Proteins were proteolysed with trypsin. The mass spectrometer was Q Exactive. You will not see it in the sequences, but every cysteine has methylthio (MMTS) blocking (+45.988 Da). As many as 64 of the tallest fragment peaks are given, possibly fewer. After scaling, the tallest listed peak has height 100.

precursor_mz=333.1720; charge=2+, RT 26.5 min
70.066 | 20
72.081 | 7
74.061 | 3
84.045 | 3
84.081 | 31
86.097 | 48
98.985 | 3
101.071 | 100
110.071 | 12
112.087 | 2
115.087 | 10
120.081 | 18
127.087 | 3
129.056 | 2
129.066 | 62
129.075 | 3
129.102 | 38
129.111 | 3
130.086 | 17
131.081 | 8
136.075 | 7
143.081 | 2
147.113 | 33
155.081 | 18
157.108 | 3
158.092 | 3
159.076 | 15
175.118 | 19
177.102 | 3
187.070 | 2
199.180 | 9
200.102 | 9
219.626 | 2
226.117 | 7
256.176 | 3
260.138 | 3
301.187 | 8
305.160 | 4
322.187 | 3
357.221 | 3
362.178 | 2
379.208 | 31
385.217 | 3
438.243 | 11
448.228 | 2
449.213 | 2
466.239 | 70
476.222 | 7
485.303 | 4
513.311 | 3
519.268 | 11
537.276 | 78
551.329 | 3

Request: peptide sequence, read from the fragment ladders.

For precursor m/z 333.1720 and charge 2+: neutral mass 664.329 Da.

y series read C-terminus first; origin at water plus a proton (19.018):
y1 175.118: +156.100 = R
y2 322.187: +147.069 = F
y3 379.208: +57.021 = G
y4 466.239: +87.031 = S
y5 537.276: +71.037 = A
Whole peptide (MH+) minus the last y ion: 128.06 = a gap that could be Q, or A + G

Starting from a proton (1.007), the b series reads from the N-terminus:
b ion 129.066: +128.059 = a gap that could be Q, or A + G
b ion 200.102: +71.036 = A

Putting the steps together: <128.059>ASGFR. This is not a full sequence.

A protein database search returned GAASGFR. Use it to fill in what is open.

128.059 = GA (calculated 128.059)
Calculated mass 664.329 Da; observed 664.329 Da.

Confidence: near certain, 99%
What each peak is: a2 at 101.071, R-NH3 immonium at 112.087, int AA-CO at 115.087, F immonium at 120.081, b2 at 129.066, int AS-CO at 131.081, int AA at 143.081, y1-H2O at 157.108, y1-NH3 at 158.092, int AS at 159.076, y1 at 175.118, b3 at 200.102, y5-H2O++ at 260.138, y2-NH3 at 305.160, y2 at 322.187, y3-NH3 at 362.178, y3 at 379.208, y4-H2O at 448.228, y4-NH3 at 449.213, y4 at 466.239, y5-H2O at 519.268, y5 at 537.276